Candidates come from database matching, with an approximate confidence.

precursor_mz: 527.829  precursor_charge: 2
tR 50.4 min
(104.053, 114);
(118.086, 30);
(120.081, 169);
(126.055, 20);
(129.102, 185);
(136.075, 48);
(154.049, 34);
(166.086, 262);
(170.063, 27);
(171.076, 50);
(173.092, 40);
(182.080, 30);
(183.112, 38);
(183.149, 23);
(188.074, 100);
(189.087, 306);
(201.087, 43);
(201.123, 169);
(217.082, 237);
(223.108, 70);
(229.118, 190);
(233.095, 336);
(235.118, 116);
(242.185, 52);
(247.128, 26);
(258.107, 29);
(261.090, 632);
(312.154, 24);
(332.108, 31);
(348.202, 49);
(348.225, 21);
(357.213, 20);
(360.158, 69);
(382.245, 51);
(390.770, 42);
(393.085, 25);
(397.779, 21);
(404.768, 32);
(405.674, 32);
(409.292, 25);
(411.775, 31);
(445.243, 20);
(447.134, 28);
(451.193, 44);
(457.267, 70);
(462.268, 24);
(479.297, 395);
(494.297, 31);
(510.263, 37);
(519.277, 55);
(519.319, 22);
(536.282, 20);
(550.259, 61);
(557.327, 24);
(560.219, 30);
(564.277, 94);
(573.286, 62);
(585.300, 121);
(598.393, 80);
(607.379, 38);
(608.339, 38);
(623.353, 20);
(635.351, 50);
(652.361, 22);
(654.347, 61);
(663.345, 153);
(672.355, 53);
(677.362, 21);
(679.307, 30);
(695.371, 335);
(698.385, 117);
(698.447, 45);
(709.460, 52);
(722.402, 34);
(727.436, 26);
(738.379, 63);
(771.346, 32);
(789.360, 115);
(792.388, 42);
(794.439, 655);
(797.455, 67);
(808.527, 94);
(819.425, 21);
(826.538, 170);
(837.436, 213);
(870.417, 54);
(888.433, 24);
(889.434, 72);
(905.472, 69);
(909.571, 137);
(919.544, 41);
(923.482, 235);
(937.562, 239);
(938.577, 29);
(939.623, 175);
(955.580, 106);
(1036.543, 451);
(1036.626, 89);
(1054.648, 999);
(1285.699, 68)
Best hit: VEKLKPLEV, 85%
Residues the ladder does not order: L4-K5
Annotation: 118.086 y1; 247.128 y2; 457.267 y4; 698.447 y6; 826.538 y7; 955.580 y8; 229.118 b2; 357.213 b3; 598.393 b5; 348.225 b6 2+; 808.527 b7; 404.768 b7 2+; 937.562 b8; 201.123 a2; 909.571 a8; 519.319 precursor-NH3 2+; 1054.648 precursor
Probable co-eluting peptide: SEDDLKTVF (2+), giving 166.086 y1; 217.082 b2; 332.108 b3; 447.134 b4; 494.297 y4; 560.219 b5; 607.379 y5; 722.402 y6; 789.360 b7; 837.436 y7; 888.433 b8

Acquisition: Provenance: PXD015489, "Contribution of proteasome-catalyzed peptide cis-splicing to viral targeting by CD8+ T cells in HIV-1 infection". organism=Homo sapiens. Sample conditions: strain: C8166; material: T cell line cells; treatment: HIV-1 IIIB infection; extract: HLA class I-bound peptides (W6/32 immunoprecipitation). Take into account that no protease digestion was applied to these peptides. Mass spectrometer: Orbitrap Fusion Lumos.